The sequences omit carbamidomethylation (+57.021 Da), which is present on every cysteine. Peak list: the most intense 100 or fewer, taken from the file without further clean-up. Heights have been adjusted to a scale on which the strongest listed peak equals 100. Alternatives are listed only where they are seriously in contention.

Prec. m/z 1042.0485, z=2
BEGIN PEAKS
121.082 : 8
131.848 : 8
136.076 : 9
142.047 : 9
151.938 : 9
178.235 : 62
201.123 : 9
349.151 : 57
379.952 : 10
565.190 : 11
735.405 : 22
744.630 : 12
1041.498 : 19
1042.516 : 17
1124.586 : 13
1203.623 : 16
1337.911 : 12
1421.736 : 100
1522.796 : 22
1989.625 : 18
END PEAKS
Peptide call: YGQLVTPSIGANFGPSYIAK
Match probability: 90%
Could also be: -
Chemical formula: C97H147N23O28 | Monoisotopic mass: 2082.0786 Da | Precursor mass error: +1.9 ppm | Explained intensity: 52% | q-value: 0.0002 | Order not shown by the fragments: Y1-Q3, L4-V5, P7-I9, G10-F13, G14-K20
Explained peaks: 735.405: y7, 1124.586: y11, 1421.736: y14, 1522.796: y15, 349.151: b3, 201.123: y2-NH3, 136.076: imm. Y

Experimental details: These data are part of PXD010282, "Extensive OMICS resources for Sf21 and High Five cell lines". Species in the dataset: Spodoptera frugiperda and Trichoplusia ni. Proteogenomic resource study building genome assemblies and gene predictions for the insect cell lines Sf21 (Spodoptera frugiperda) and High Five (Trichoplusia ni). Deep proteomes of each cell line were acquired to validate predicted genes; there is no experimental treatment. Recorded for this sample: strain: High Five; material: cells; extract: tryptic peptides, high pH reversed-phase prefractionated; method: MaxQuant Andromeda peak list, HCD FTMS. The sample was digested using trypsin. Fragment peaks have been charge-reduced to 1+ wherever their charge could be determined.